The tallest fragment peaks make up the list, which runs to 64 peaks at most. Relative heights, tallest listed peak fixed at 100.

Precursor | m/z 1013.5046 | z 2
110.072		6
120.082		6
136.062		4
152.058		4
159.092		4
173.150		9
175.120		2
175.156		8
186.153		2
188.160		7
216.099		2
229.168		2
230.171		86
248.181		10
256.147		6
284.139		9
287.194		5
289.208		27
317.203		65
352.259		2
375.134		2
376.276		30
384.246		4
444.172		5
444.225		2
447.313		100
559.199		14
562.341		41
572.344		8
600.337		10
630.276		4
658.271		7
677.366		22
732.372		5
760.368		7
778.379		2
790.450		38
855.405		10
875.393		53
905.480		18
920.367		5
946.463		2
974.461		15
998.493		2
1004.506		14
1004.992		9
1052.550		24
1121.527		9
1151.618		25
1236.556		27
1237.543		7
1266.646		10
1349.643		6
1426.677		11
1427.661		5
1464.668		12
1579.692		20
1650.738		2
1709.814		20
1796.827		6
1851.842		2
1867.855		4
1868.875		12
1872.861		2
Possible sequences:
- (tmt)-SPWC(cam)DVFDIDDAK(tmt) (confidence 0.99)
Formula: C85[13C]8H138N18[15N]2O28S
Explained intensity: 88%
Backbone bonds with an ion: 11 of 12
Protein match: Multiple inositol polyphosphate phosphatase 1 (MINPP1, Q9UNW1)
Position in protein: 299-311
Protein's organism: Homo sapiens
Measured neutral mass: 2024.995 Da
Stretches of unproven order: P2-W3
Assignments:
120.082,imm. F
159.092,imm. W
230.171,cleaved tag
256.147,PW-CO internal
284.139,PW internal
289.208,a1
317.203,b1
375.134,C(cam)DV internal
376.276,y1
444.172,PWC(cam) internal
447.313,y2
559.199,PWC(cam)D internal
562.341,y3
572.344,a3
600.337,b3
658.271,PWC(cam)DV internal
677.366,y4
732.372,a4
760.368,b4
790.450,y5
855.405,y12++
875.393,b5
905.480,y6
946.463,a6
974.461,b6
1004.506,precursor-H2O++
1004.992,precursor-NH3++
1052.550,y7
1121.527,b7
1151.618,y8
1236.556,b8
1237.543,b8 13C
1266.646,y9
1349.643,b9
1426.677,y10
1427.661,y10 13C
1464.668,b10
1579.692,b11
1650.738,b12
1709.814,y12

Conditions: organism=Homo sapiens. Recorded for this sample: strain: NCI-H1155; material: cells; health: lung cancer cell line; dose: 1 µM; time: 3 h; extract: IMAC phosphopeptide enrichment; tmt channels: DMSO vehicle, foretinib, cabozantinib (duplicates each). MS/MS acquired on Q Exactive.